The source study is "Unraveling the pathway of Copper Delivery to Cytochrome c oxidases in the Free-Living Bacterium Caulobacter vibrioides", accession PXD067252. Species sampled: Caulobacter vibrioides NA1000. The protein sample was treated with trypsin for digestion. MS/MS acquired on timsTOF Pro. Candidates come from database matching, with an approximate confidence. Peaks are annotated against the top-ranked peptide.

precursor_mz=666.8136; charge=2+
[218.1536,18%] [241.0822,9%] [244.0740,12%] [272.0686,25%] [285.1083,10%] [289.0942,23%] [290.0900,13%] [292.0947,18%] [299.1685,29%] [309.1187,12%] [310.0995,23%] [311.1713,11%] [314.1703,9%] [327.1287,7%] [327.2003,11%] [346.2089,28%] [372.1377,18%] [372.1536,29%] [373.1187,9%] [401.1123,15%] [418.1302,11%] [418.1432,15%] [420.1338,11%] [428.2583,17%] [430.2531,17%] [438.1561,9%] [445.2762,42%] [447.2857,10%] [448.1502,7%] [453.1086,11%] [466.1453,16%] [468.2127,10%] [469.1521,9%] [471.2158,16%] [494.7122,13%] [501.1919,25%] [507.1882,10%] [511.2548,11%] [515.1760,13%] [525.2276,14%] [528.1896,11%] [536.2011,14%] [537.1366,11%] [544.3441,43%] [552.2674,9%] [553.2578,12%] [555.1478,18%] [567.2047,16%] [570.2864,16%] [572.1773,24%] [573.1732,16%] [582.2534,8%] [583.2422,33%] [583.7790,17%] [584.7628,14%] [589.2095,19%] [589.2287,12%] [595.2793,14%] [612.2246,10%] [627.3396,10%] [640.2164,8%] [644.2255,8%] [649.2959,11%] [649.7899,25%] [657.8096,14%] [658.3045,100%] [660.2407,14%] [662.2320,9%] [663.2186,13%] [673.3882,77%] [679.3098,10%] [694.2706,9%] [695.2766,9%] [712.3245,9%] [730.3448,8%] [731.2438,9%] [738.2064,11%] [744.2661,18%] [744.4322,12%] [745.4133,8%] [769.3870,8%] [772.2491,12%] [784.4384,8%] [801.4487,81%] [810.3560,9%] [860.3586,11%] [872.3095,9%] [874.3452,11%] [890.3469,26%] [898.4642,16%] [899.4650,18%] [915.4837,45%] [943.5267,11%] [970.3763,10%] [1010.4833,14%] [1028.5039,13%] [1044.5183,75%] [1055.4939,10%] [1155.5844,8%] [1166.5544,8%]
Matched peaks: parent-17^2+ (658.30) | y8 (801.45) | y6 (673.39) | y10 (1044.52) | y9 (915.48) | y5 (544.34) | y4 (445.28) | internal QEN (372.15) | y3 (346.21) | b2-17 (272.07) | b5-17 (572.18) | b2 (289.09) | b5 (589.21) | y9-17 iso1 (899.47) | y2 (218.15) | y4-17 (428.26) | y9-17 (898.46) | b3-17 (401.11) | b3 (418.14) | parent-18^2+ (657.81) | b6 (660.24) | b7-17 (772.25) | y7 (744.43) | internal VVQ (327.20) | b9-17 (970.38) | y11-17 (1155.58)
Likeliest peptide: C(+57.02)QENGAEVVQAK
Confidence: near certain
Could also be: nothing close
Precursor mass error: -1.0 ppm | Intensity explained: 46% | Neutral mass: 1331.613 Da